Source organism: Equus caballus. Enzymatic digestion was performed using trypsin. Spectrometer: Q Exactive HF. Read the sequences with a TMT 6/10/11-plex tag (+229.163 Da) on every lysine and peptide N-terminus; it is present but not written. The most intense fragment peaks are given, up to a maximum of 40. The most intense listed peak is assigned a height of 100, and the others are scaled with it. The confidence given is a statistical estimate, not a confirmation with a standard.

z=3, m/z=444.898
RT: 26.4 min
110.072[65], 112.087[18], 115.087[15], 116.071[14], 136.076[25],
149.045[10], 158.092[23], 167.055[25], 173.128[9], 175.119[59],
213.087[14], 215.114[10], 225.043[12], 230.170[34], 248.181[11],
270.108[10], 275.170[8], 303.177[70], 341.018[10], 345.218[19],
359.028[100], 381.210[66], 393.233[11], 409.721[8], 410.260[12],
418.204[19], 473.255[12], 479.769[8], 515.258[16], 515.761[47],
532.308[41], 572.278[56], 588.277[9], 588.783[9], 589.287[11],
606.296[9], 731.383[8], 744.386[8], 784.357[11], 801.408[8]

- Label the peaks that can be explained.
  175.119  y1
303.177  y3
418.204  y4
515.258  y5
572.278  y6
784.357  y8
393.233  b1
275.170  b2(2+)
381.210  b4(2+)
409.721  b5(2+)
515.761  b7(2+)
158.092  y1-NH3
215.114  y2-NH3
532.308  b2-NH3
744.386  b4-NH3
801.408  b5-NH3
213.087  internal PD
270.108  internal PDG
112.087  imm. R-NH3
136.076  imm. Y
230.170  whole tag

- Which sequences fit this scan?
  YRPDGPDAGR, 0.99

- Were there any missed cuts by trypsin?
  There are none.